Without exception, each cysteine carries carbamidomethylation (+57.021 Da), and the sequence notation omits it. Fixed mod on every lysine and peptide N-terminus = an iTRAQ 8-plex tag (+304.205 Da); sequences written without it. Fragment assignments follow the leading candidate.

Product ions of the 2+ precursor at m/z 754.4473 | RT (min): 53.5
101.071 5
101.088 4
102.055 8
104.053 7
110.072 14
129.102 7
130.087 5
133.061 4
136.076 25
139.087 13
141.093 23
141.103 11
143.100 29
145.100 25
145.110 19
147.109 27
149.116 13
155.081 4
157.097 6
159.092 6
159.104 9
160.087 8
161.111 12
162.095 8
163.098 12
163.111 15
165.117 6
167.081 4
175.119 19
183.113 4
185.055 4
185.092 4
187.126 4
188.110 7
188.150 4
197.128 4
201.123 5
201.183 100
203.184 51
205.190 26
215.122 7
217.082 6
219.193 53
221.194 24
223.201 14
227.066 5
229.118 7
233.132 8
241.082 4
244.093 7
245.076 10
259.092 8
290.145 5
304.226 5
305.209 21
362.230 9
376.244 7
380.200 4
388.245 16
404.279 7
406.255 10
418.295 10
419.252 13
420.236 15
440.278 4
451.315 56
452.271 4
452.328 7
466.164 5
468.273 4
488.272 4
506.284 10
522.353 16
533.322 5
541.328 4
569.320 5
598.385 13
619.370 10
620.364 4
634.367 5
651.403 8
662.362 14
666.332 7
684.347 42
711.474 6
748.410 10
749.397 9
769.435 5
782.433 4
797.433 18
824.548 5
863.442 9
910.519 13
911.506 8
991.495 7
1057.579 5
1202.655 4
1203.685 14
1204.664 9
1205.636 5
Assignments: 451.315: y1 +K | 598.385: y2 +F | 711.474: y3 +L | 824.548: y4 +L | 406.255: b1 +T | 569.320: b2 +Y | 684.347: b3 +D | 797.433: b4 +L | 910.519: b5 +L | 1057.579: b6 +F | 666.332: b3-18 | 541.328: a2 | 769.435: a4 | 136.076: imm. Y | 305.209: intact tag
Top candidate: TYDLLFK
Assignment confidence: 99%
Other possibilities: none close
Calculated mass: 1506.8907 Da; Mass error: -7.1 ppm; Backbone bonds with an ion: 6 of 6; Source protein: Ras-related protein Rab-10 (RAB10, P61026); Protein's organism: Homo sapiens; Residues the ladder does not order: none

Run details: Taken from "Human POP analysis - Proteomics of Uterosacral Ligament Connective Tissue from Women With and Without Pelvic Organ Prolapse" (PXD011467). In terms of species, the sample is from Homo sapiens. Proteins were cut into peptides with trypsin. The experiment used Q Exactive as its mass spectrometer.